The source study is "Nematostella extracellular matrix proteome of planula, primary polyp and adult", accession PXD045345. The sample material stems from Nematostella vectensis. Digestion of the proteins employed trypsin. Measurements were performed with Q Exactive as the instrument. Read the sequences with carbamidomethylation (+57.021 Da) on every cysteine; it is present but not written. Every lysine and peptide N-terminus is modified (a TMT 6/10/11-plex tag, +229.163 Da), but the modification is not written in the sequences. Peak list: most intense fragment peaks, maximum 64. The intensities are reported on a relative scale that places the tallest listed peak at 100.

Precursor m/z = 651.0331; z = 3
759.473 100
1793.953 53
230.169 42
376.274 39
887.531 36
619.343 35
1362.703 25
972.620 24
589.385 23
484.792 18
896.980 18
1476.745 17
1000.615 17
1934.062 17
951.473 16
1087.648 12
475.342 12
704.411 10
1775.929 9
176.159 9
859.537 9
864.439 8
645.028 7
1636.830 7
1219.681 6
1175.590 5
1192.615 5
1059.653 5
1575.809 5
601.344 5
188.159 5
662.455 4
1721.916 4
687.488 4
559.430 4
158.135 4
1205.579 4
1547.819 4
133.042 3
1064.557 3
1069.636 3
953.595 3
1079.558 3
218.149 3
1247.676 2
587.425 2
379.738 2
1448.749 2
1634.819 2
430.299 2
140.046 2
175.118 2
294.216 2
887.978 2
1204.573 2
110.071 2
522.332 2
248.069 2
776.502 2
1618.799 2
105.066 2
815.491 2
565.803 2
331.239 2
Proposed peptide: KGDQLSCDNVK
Certainty: firm, 99%
Matched intensity: 66% | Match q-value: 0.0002 | Protein: Integrin alpha-2 domain-containing protein (NEMVEDRAFT_v1g196726, A7RG71) | Position in protein: 878-888 | Taxon: Nematostella vectensis | Precursor neutral mass: 1950.077 Da | Order not shown by the fragments: G2-D3
Peaks accounted for: 133.042 C(cam) immonium; 230.169 intact tag; 248.069 internal SC; 294.216 b1++; 376.274 y1; 475.342 y2; 559.430 a1; 587.425 b1; 589.385 y3; 645.028 parent-H2O+++; 704.411 y4; 759.473 b3; 859.537 a4; 864.439 y5; 887.531 b4; 951.473 y6; 972.620 a5; 1000.615 b5; 1059.653 a6; 1064.557 y7; 1069.636 b6-H2O; 1087.648 b6; 1175.590 y8-NH3; 1192.615 y8; 1219.681 a7; 1247.676 b7; 1362.703 b8; 1448.749 a9; 1476.745 b9; 1547.819 a10; 1575.809 b10